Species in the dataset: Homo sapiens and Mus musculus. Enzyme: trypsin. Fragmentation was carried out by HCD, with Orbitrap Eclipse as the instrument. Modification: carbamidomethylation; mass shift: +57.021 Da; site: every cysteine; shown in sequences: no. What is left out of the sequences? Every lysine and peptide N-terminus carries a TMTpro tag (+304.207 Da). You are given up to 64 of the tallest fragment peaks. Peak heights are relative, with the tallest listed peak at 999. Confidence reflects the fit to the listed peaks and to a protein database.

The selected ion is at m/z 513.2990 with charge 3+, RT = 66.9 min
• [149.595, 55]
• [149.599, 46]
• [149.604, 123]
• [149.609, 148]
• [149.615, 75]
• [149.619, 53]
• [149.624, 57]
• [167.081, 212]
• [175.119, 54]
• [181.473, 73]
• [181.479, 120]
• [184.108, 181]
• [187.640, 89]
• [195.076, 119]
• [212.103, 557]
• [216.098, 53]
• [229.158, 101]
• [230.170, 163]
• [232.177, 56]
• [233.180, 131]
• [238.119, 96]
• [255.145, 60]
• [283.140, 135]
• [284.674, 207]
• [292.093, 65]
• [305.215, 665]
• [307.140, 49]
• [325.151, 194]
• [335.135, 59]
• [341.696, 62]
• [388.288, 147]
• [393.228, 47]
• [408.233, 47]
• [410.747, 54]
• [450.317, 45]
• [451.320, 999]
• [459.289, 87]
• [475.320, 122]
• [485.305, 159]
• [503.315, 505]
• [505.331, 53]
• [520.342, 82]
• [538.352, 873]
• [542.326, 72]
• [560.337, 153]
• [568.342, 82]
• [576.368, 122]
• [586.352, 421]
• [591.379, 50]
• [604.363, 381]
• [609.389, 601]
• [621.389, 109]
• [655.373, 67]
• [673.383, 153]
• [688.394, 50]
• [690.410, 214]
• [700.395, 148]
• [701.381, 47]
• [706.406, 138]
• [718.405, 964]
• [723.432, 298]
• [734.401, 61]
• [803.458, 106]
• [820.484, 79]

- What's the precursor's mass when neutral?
  Mass (neutral) 1536.875 Da, computed as (m/z − 1.00728) × 3.

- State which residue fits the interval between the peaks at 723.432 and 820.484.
  Measured gap 97.052 versus residue mass 97.053: a match to proline (P).

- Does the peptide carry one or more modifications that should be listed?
  Nope.

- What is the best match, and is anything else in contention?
  PTTNPNASK 99%

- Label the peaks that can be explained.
  int. NP-CO (184.108), int. NP (212.103), int. TN (216.098), int. PNA (283.140), whole tag (305.215), y(5)(2+) (410.747), y(1) (451.320), a(2) (475.320), b(2)-H2O (485.305), b(2) (503.315), y(2)-H2O (520.342), y(2) (538.352), a(3) (576.368), b(3)-H2O (586.352), y(3)-H2O (591.379), b(3) (604.363), y(3) (609.389), a(4) (690.410), b(4)-H2O (700.395), b(4)-NH3 (701.381), y(4)-NH3 (706.406), b(4) (718.405), y(4) (723.432), y(5)-NH3 (803.458), y(5) (820.484)

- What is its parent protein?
  Cysteine and glycine-rich protein 1 (CSRP1, P21291, Homo sapiens), residues 100 to 108; the same sequence is also encoded elsewhere (other genes: 1).

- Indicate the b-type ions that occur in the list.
  b2, b3 and b4.

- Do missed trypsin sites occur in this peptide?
  No, none.